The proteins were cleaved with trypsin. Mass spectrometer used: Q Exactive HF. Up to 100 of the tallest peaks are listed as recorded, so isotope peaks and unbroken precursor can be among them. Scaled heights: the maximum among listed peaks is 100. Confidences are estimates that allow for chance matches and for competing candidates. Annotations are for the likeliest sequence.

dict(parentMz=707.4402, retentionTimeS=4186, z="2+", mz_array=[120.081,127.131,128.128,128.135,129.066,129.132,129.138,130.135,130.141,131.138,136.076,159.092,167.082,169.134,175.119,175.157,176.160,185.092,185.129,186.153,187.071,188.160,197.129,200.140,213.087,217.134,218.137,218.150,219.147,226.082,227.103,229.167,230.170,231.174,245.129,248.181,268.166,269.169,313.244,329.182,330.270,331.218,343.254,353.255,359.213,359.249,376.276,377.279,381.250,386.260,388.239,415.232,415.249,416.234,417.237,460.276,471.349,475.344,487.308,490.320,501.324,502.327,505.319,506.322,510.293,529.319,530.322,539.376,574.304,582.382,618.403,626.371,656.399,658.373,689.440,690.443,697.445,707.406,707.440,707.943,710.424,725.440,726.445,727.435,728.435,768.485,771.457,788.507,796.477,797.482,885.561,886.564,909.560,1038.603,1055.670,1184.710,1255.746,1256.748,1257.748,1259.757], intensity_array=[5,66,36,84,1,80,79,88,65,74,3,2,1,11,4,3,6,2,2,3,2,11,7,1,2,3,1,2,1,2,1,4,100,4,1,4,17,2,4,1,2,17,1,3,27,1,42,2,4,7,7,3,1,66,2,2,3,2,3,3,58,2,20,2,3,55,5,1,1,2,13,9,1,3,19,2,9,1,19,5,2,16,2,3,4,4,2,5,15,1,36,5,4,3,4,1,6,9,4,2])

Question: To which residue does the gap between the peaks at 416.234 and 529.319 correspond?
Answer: The difference is 113.085, which corresponds to leucine or isoleucine (L/I), residue mass 113.084.

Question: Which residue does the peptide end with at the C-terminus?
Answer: Lysine (K).

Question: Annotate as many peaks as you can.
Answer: 376.276 y1, 505.319 y2, 618.403 y3, 689.440 y4, 788.507 y5, 885.561 y6, 1055.670 y8, 359.213 b1, 416.234 b2, 529.319 b3, 626.371 b4, 725.440 b5, 796.477 b6, 909.560 b7, 1038.603 b8, 359.249 y1-NH3, 487.308 y2-H2O, 331.218 a1, 388.239 a2, 501.324 a3, 697.445 a5, 768.485 a6, 707.440 prec 2+, 169.134 internal PV-CO, 185.129 internal AL, 197.129 internal PV, 268.166 internal GLP, 381.250 internal LPVA, 510.293 internal PVALE, 230.170 cleaved tag, 127.131 reporter, 128.128 reporter, 128.135 reporter, 129.132 reporter, 129.138 reporter, 130.135 reporter, 130.141 reporter, 131.138 reporter, 231.174 cleaved tag 13C, 269.169 internal GLP 13C, 377.279 y1 13C, 417.237 b2 13C, 502.327 a3 13C, 506.322 y2 13C, 530.322 b3 13C, 690.443 y4 13C, 707.943 prec 2+ 13C, 726.445 b5 13C, 797.482 b6 13C, 886.564 y6 13C

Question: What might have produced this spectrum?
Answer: [TMT6plex]-EGLPVALEK[TMT6plex]
Chance of being right: 99%

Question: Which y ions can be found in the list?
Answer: y1, y2, y3, y4, y5, y6 and y8.

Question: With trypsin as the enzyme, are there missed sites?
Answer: No site was missed.

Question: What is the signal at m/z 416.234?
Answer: Peak m/z 416.234 -> b2: the first 2 residues (EG), charge 1+.